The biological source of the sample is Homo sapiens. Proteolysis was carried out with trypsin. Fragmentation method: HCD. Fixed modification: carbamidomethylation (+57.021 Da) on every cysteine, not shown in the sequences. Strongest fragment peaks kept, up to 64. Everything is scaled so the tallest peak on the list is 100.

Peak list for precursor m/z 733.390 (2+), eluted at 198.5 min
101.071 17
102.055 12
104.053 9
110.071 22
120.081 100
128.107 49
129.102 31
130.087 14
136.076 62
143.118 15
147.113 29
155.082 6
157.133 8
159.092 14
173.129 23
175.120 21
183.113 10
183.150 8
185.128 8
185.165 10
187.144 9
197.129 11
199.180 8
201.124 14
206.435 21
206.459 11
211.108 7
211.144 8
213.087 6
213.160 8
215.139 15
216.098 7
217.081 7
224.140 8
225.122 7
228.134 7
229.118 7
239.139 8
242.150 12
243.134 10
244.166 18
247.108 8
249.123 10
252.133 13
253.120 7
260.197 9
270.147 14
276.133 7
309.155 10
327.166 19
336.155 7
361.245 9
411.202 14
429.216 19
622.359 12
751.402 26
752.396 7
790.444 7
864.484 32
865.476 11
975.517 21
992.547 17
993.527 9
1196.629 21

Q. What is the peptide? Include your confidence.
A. [+42.0106]-LNGFQLENFTLK, very high

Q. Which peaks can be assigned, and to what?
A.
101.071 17 immonium Q
102.055 12 immonium E
104.053 9 none
110.071 22 none
120.081 100 immonium F
128.107 49 a(1)
129.102 31 y(1)-H2O
130.087 14 y(1)-NH3
136.076 62 none
143.118 15 none
147.113 29 y(1)
155.082 6 none
157.133 8 none
159.092 14 none
173.129 23 none
175.120 21 none
183.113 10 none
183.150 8 none
185.128 8 none
185.165 10 none
187.144 9 internal-TL-CO
197.129 11 internal-TL-H2O
199.180 8 none
201.124 14 none
206.435 21 none
206.459 11 none
211.108 7 none
211.144 8 none
213.087 6 none
213.160 8 none
215.139 15 internal-TL
216.098 7 none
217.081 7 none
224.140 8 none
225.122 7 internal-LE-H2O
228.134 7 none
229.118 7 none
239.139 8 none
242.150 12 a(2)
243.134 10 internal-LE
244.166 18 none
247.108 8 none
249.123 10 internal-FT
252.133 13 b(2)-H2O
253.120 7 b(2)-NH3
260.197 9 y(2)
270.147 14 b(2)
276.133 7 internal-FQ
309.155 10 b(3)-H2O
327.166 19 b(3)
336.155 7 none
361.245 9 y(3)
411.202 14 none
429.216 19 none
622.359 12 y(5)
751.402 26 y(6)
752.396 7 none
790.444 7 none
864.484 32 y(7)
865.476 11 none
975.517 21 y(8)-NH3
992.547 17 y(8)
993.527 9 none
1196.629 21 y(10)

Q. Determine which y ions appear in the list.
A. y1, y2, y3, y5, y6, y7, y8 and y10.

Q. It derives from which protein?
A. Insulin-like growth factor 2 mRNA-binding protein 3 (IGF2BP3, O00425), residues 139 to 150.

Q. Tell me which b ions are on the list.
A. b2 and b3.